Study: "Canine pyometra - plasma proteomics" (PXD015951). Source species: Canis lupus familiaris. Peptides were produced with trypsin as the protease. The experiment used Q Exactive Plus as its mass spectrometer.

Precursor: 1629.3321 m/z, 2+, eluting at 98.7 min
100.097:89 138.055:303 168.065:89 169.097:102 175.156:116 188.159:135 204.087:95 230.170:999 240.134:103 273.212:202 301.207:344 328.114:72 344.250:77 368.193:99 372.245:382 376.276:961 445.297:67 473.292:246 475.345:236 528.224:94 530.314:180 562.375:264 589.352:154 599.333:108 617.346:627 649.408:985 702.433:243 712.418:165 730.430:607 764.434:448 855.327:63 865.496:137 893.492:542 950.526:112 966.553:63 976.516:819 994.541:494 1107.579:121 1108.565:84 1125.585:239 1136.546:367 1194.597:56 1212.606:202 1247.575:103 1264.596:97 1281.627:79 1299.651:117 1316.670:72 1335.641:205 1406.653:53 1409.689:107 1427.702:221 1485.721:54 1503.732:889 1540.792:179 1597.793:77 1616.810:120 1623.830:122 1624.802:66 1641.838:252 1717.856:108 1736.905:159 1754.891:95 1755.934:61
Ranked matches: {"[+229.1629]-AATGSLYTMSSQLTLPAAQC[+57.0215]PDDSSVK[+229.1629]": "99%"}
Elemental formula: C133[13C]8H231N33[15N]2O48S2 | Monoisotopic mass: 3256.6361 Da | Matched intensity: 90% | Bonds covered: 24 of 26 | Residues the ladder does not order: P16-A17, P21-D22
Interpreted peaks:
376.276  y1
475.345  y2
562.375  y3
649.408  y4
764.434  y5
976.516  y7
1136.546  y8
1264.596  y9
1335.641  y10
1503.732  y12
1616.810  y13
1717.856  y14
301.207  b1
372.245  b2
473.292  b3
530.314  b4
617.346  b5
730.430  b6
893.492  b7
994.541  b8
1125.585  b9
1212.606  b10
1299.651  b11
1427.702  b12
1540.792  b13
1641.838  b14
1247.575  y9-NH3
1485.721  y12-H2O
599.333  b5-H2O
712.418  b6-H2O
1107.579  b9-H2O
1194.597  b10-H2O
1281.627  b11-H2O
1409.689  b12-H2O
1623.830  b14-H2O
1624.802  b14-NH3
1736.905  b15-H2O
273.212  a1
344.250  a2
445.297  a3
589.352  a5
702.433  a6
865.496  a7
169.097  internal PA
240.134  internal PAA
328.114  internal PDD
368.193  internal PAAQ
528.224  internal PAAQC[+57.0215]
230.170  whole tag